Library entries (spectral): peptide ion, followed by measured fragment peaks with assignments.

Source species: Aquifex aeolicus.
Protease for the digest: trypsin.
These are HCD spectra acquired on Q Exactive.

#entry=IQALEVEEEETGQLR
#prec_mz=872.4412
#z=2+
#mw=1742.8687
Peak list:
157.13 <4> [AL-CO internal]
175.12 <10> [y1]
185.13 <10> [AL internal]
197.13 <3>
200.10 <9> [QA internal]
208.10 <4>
214.15 <5> [a2]
225.12 <16> [b2-NH3]
229.12 <3> [EV internal]
242.15 <79> [b2]
243.13 <7> [LE internal]
268.17 <3>
285.19 <2> [a3]
288.20 <8> [y2]
296.16 <9> [b3-NH3]
313.19 <100> [b3]
314.17 <9> [ALE internal]
314.19 <5>
341.18 <3>
342.20 <3> [LEV internal]
358.16 <2> [EVE internal]
371.19 <3>
379.20 <2>
397.21 <4>
398.28 <7> [a4]
413.24 <8> [ALEV internal]
416.26 <4> [y3]
424.22 <5>
425.21 <7>
426.27 <11> [b4]
427.26 <3>
442.23 <19> [QALE internal]
473.28 <15> [y4]
489.27 <5>
520.28 <3>
524.27 <5>
526.32 <3>
527.32 <5> [a5]
538.29 <2>
541.30 <10>
542.29 <4>
555.32 <10> [b5]
574.33 <20> [y5]
609.36 <3>
654.39 <4> [b6]
703.37 <20> [y6]
797.89 <3>
806.89 <6> [y14-H2O²⁺]
814.41 <2> [y7-H2O]
823.34 <3>
832.41 <25> [y7]
943.45 <5> [y8-H2O]
961.45 <38> [y8]
1072.48 <11> [y9-H2O]
1090.50 <91> [y9]
1171.54 <4>
1189.57 <82> [y10]
1300.60 <15> [y11-H2O]
1318.61 <75> [y11]
1319.30 <3>
1431.69 <45> [y12]
1484.71 <4> [y13-H2O]
1502.73 <94> [y13]
1613.76 <3> [y14-NH3]
Chance of being right: 99%

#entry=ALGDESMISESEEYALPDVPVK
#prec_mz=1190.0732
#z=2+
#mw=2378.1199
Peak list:
157.13 <4> [a2]
185.13 <6> [b2]
197.13 <6> [VP internal]
232.14 <10>
246.13 <12>
274.12 <7>
286.14 <4> [LGD internal]
312.15 <6> [PDV internal]
343.14 <7>
343.23 <60> [y3]
357.18 <6> [b4]
361.15 <6>
415.19 <5> [LGDE internal]
416.26 <5>
442.30 <27> [y4]
486.22 <8> [b5]
524.23 <4>
555.24 <6> [b6-H2O]
573.25 <5> [b6]
615.24 <4>
628.29 <7>
633.25 <5>
654.38 <100> [y6]
686.28 <9> [b7-H2O]
704.29 <14> [b7]
720.92 <4>
746.33 <4>
767.46 <18> [y7]
796.30 <4>
799.37 <5> [b8-H2O]
817.37 <9> [b8]
838.50 <12> [y8]
891.38 <4>
909.38 <7>
910.40 <4>
1001.56 <10> [y9]
1004.45 <4>
1013.53 <4>
1022.49 <11>
1130.61 <7> [y10]
1135.57 <4>
1136.58 <5>
1236.62 <5>
1237.62 <7>
1259.65 <7> [y11]
1346.68 <19> [y12]
1366.67 <6>
1368.70 <4>
1440.80 <4>
1475.73 <11> [y13]
1494.73 <4>
1495.71 <5>
1544.74 <4> [y14-H2O]
1562.76 <54> [y14]
1579.81 <21>
1580.79 <6>
1596.75 <7>
1675.84 <21> [y15]
1677.82 <7>
1767.82 <8>
1806.89 <6> [y16]
1854.85 <11>
1893.93 <9> [y17]
2104.94 <4>
Chance of being right: 90%

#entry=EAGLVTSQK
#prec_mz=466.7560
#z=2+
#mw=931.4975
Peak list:
155.08 <14>
173.09 <38> [a2]
183.08 <25> [b2-H2O]
201.09 <9> [b2]
201.12 <13> [VT internal]
204.14 <11>
216.10 <9> [SQ internal]
235.14 <15>
240.10 <12> [b3-H2O]
258.11 <9> [b3]
258.15 <11> [y2-NH3]
275.17 <13> [y2]
301.19 <12>
325.19 <44>
353.18 <14> [b4-H2O]
362.20 <26> [y3]
463.25 <100> [y4]
562.32 <77> [y5]
732.43 <35> [y7]
Chance of being right: 99%

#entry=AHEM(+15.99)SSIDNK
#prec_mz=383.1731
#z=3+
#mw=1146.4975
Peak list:
197.10 <56>
209.10 <64> [b2]
261.16 <67> [y2]
289.93 <100>
306.92 <27>
338.15 <66> [b3]
376.18 <64> [y3]
485.18 <31> [b4]
489.27 <68> [y4]
777.01 <32>
822.52 <31>
970.18 <38>
Chance of being right: 99%

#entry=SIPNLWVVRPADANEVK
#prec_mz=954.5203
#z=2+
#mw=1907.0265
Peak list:
173.13 <13> [a2]
184.06 <4>
201.12 <10> [b2]
212.10 <15>
213.16 <6>
215.14 <5>
217.08 <8>
226.81 <5>
229.12 <12>
246.18 <12> [y2]
252.68 <4>
312.16 <6>
325.19 <12> [IPN internal]
328.11 <7>
344.15 <10>
427.18 <16>
445.19 <16>
530.28 <6>
540.26 <8>
553.26 <10>
558.27 <8>
560.30 <12> [y5]
610.33 <5> [PNLWV internal]
611.32 <5>
718.37 <6>
731.87 <17>
748.92 <6> [y13²⁺]
766.37 <7>
781.42 <6>
843.42 <6> [y8]
845.95 <13> [y15-NH3²⁺]
853.42 <7>
854.46 <100> [y15²⁺]
946.51 <5>
999.51 <7> [y9]
1122.54 <10>
1197.66 <12> [y11]
1220.55 <7>
1237.57 <32>
1350.67 <40>
1383.73 <13> [y12]
1462.74 <7>
1463.74 <11>
1662.86 <10> [b15]
1663.83 <7>
1707.94 <8> [y15]
1762.95 <7>
1779.95 <7>
Chance of being right: 99%